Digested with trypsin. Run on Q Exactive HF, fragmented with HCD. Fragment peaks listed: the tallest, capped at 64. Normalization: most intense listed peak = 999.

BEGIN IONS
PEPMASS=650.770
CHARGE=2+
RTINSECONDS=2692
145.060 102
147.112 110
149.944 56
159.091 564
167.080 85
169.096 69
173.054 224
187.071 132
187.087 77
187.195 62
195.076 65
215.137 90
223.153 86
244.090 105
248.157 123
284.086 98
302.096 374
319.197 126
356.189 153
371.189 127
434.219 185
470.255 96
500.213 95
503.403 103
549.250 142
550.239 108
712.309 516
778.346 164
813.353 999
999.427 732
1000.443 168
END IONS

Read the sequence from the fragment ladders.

The precursor ion at m/z 650.770 carries charge 2+, so its neutral mass is 1299.525 Da.

Here is the y series, read from the C-terminus and starting from water plus a proton (19.018):
y1 147.112: +128.094 = K
y2 248.157: +101.045 = T
y3 319.197: +71.040 = A
y4 434.219: +115.022 = D
y5 549.250: +115.031 = D
y6 712.309: +163.059 = Y
y7 813.353: +101.044 = T
y8 999.427: +186.074 = W
MH+ - last y ion: 301.11 = possibly D + W (order not shown)

b series, N-terminal residue first, counted from a proton (1.007):
b2 173.054: +172.047 = possibly D + G (order not shown)
b3 302.096: +129.042 = E

From these steps alone: {172.047}EWTYDDATK.

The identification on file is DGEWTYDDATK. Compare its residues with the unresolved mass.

DG accounts for the 172.047 gap (calc. 172.048).
The whole peptide comes to 1299.526 Da, against 1299.525 measured.

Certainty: 99%
Ions assigned: 813.353 y7; 999.427 y8; 159.091 imm(W); 712.309 y6; 302.096 b3; 173.054 b2; 434.219 y4; 549.250 y5; 187.071 internal-GE; 319.197 y3; 248.157 y2; 147.112 y1; 145.060 a2; 284.086 b3-H2O; 500.213 y8(2+)